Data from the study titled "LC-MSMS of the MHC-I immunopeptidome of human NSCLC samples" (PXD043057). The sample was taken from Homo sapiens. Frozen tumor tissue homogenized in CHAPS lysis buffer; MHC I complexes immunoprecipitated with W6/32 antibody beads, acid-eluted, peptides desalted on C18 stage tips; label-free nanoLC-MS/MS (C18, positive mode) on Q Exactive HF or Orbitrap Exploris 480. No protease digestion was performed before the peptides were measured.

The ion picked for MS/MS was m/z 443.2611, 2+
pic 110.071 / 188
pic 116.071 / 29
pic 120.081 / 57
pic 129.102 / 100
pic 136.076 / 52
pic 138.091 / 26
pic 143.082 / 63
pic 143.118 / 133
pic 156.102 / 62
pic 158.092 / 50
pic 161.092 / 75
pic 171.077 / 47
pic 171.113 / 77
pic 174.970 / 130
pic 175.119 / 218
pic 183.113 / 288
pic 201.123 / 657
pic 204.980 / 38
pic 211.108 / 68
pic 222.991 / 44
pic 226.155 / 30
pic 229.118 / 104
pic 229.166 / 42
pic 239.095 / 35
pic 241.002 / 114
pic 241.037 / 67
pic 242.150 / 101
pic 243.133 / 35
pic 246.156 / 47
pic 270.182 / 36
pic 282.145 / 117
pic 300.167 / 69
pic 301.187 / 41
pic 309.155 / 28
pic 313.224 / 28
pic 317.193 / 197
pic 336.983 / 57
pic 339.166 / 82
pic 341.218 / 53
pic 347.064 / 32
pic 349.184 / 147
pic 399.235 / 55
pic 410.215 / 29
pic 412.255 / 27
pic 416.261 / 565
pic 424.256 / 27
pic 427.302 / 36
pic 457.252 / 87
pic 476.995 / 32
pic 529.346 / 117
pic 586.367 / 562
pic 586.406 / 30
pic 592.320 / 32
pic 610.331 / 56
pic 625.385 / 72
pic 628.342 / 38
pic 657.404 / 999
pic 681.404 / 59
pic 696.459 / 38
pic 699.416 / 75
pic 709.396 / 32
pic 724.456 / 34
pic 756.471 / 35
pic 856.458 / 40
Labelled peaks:
175.119	y(1)+ +R
246.156	y(2)+ +A
317.193	y(3)+ +A
416.261	y(4)+ +V
529.346	y(5)+ +I
586.367	y(6)+ +G
657.404	y(7)+ +A
756.471	y(8)+ +V
229.118	b(2)+ +EV
158.092	y(1)-NH3+
300.167	y(3)-NH3+
399.235	y(4)-NH3+
211.108	b(2)-H2O+
282.145	b(3)-H2O+
339.166	b(4)-H2O+
201.123	a(2)+
143.082	internal AA
143.118	internal VA-CO
171.113	internal VA
242.150	internal AGI
270.182	internal GIV
341.218	internal VAGI
Candidate: EVAGIVAAR
Match probability: 99%
Alternatives: -
Modifications: none
Chemical formula: C38H68N12O12
Monoisotopic mass: 884.5080 Da
Precursor mass error: -0.4 ppm
Bonds covered: 8 of 8
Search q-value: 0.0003
Protein's organism: Homo sapiens
Order not shown by the fragments: none